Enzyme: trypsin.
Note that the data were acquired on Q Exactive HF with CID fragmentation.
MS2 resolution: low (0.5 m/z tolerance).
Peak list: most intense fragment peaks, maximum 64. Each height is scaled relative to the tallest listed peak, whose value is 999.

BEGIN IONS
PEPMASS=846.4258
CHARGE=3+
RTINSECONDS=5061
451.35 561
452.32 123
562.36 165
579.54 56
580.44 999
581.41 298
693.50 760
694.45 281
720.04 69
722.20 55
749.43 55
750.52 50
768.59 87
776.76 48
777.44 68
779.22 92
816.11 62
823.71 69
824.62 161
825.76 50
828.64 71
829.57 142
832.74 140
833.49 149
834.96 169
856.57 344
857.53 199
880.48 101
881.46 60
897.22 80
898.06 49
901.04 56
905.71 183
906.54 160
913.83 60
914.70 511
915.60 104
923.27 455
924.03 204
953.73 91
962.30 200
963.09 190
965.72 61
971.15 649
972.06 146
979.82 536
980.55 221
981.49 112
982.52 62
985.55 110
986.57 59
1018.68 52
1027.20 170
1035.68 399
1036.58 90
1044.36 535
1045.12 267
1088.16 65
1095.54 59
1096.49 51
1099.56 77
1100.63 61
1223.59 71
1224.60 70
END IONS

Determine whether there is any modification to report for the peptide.
Yes, it bears a TMTpro tag on K19.

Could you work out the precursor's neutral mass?
The m/z less the proton mass (1.00728), all multiplied by 3, is 2536.256 Da.

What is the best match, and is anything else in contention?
{"LHISPSNMTNQNTNEYLEK[TMTpro]": "99%"}

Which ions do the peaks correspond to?
  580.44 y2
  693.50 y3
  451.35 y1 or b4
  979.82 b17++
  1044.36 y15++ or b18++
  923.27 b16++
  856.57 y4
  581.41 y2 13C
  694.45 y3 13C
  857.53 y4 13C
  562.36 y2-H2O
  829.57 y11++
  985.55 y5
  880.48 b8
  779.22 y10++
  1099.56 y6
  1223.59 b11
  720.04 b13++
  1100.63 y6 13C
  881.46 b8 13C
  1095.54 b10
  749.43 b7
  722.20 y9++
  1096.49 b10 13C

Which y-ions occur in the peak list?
y2, y3, y4, y5, y6, y9, y10 and y11.

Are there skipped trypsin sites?
Missed cleavages: none.